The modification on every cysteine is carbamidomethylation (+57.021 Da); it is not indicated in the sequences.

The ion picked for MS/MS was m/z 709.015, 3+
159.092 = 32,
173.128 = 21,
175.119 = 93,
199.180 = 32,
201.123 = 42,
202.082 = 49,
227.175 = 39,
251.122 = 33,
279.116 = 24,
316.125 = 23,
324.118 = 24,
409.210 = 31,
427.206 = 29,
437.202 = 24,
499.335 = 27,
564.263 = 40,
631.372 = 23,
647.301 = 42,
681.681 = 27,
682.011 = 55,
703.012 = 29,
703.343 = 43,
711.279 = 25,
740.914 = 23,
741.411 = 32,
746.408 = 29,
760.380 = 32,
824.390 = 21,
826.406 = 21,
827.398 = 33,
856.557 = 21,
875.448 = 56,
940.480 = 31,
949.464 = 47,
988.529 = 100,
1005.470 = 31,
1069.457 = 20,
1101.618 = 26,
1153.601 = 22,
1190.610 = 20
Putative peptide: QPDLFKDIVNMLM[+15.9949]HHDR (prob. 0.80); QPDLFKDIVNM[+15.9949]LMHHDR (prob. 0.10)
The site of the modification is ambiguous.
Fragment matches (best match):
175.119 y1
324.118 b3-NH3
427.206 y3
437.202 b4-NH3
564.263 y4
647.301 y5-CH4SO
703.012 p-H2O^3
703.343 p-NH3^3
824.390 y6
826.406 b7-H2O
827.398 b7-NH3
940.480 b8-NH3
1005.470 y8-CH4SO
1069.457 y8
1153.601 b10-NH3

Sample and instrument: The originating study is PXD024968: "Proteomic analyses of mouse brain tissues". The sample is from Mus musculus. Digested with trypsin. The measurements used Q Exactive HF as the mass spectrometer and HCD for fragmentation.